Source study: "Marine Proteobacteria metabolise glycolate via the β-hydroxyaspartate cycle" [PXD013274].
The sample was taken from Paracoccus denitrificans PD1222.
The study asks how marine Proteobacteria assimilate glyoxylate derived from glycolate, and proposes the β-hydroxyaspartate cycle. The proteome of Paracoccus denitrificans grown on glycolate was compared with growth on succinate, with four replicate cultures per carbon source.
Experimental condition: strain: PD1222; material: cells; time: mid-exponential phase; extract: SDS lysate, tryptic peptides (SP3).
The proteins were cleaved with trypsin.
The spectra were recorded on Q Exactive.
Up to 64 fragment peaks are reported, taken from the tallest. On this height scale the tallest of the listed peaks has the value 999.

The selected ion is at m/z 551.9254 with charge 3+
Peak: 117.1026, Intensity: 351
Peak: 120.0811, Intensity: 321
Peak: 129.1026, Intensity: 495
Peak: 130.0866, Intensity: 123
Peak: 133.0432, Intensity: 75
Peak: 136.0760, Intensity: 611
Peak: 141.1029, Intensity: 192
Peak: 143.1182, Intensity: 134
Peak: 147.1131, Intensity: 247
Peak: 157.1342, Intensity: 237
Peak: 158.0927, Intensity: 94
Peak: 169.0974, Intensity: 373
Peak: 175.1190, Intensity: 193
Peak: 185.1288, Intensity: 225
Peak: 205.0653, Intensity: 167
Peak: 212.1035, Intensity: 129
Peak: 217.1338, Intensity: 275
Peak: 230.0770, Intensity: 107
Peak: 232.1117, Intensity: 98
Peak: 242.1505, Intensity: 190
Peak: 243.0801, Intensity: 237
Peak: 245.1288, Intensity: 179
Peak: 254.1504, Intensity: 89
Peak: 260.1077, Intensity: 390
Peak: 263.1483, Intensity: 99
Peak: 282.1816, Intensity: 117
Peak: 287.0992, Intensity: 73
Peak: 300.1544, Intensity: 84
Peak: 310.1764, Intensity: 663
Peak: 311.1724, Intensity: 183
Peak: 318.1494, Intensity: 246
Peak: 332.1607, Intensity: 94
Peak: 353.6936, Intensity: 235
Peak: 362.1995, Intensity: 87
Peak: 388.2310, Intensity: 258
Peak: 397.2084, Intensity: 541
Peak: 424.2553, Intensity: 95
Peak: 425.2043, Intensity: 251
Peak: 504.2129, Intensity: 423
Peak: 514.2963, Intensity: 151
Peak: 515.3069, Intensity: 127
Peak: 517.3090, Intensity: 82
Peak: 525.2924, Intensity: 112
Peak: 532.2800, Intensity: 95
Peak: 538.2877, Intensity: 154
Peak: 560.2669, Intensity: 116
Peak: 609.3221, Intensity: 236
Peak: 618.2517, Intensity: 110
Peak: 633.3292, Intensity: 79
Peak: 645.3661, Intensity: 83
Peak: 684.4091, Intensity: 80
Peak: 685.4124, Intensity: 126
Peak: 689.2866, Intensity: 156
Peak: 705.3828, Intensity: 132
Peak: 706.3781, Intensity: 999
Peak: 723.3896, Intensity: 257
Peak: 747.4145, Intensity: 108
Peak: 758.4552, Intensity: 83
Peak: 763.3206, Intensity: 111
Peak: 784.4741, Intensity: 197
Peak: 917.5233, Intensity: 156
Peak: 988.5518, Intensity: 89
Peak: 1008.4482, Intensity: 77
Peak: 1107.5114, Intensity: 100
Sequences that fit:
- VC(+57.02)PFSGDNAPAIDYK [99%]
Calculated mass: 1652.7505 Da | Error: +2.4 ppm | Bond coverage: 7 of 14 | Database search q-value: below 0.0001 | Protein match: Small ribosomal subunit protein bS18 (rpsR, A1B0F7) | Taxon: Paracoccus denitrificans | Measured neutral mass: 1652.754 Da | Residues whose order the peaks leave open: V1-C2, P3-A9
Ion assignments: 120.0811 [F immonium], 129.1026 [y1-H2O], 130.0866 [y1-NH3], 133.0432 [C(cam) immonium], 136.0760 [Y immonium], 147.1131 [y1], 232.1117 [a2], 260.1077 [b2], 282.1816 [int(PAI)], 287.0992 [int(GDN)], 300.1544 [int(AID)], 310.1764 [y2], 332.1607 [int(PFS)], 353.6936 [y6(2+)], 397.2084 [int(PAID)], 425.2043 [y3], 504.2129 [int(PFSGD)], 538.2877 [y4], 609.3221 [y5], 618.2517 [int(PFSGDN)], 706.3781 [y6]